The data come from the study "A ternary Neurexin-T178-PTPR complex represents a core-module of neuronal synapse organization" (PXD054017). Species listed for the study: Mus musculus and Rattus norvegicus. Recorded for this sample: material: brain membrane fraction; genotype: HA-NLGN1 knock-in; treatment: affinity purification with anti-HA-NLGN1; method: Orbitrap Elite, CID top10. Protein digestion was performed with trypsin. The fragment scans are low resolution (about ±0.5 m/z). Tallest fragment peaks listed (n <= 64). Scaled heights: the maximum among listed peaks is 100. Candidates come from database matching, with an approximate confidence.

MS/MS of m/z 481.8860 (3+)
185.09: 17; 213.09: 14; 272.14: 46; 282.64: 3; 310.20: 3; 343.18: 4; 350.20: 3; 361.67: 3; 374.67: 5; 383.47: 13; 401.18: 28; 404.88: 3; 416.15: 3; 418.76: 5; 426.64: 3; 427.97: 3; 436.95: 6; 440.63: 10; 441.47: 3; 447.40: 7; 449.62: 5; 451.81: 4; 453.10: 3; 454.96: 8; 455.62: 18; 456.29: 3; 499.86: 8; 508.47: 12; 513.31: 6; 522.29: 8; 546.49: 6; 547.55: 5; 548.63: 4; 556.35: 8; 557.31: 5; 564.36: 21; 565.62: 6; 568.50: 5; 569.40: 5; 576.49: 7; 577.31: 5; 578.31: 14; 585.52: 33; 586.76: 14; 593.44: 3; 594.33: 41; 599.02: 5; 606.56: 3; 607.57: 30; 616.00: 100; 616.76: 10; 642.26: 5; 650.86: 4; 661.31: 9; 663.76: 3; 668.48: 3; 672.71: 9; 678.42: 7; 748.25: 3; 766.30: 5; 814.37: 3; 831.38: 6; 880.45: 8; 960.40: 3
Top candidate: VITNANENYEPR and an aluminium ion in place of three protons (+23.958 Da), position not fixed by the fragments
Reliability: 90%
Precursor neutral mass: 1442.636 Da
Interpreted peaks: 185.09 [a2], 213.09 [b2], 272.14 [y2], 383.47 [b7^2+ or y3-H2O], 401.18 [y3], 416.15 [y6^2+], 440.63 [b8^2+], 499.86 [y8-H2O^2+], 508.47 [y8^2+], 564.36 [y4], 616.00 [y10^2+], 661.31 [y5-NH3], 672.71 [y11^2+], 678.42 [y5], 766.30 [b7], 831.38 [y6], 880.45 [b8]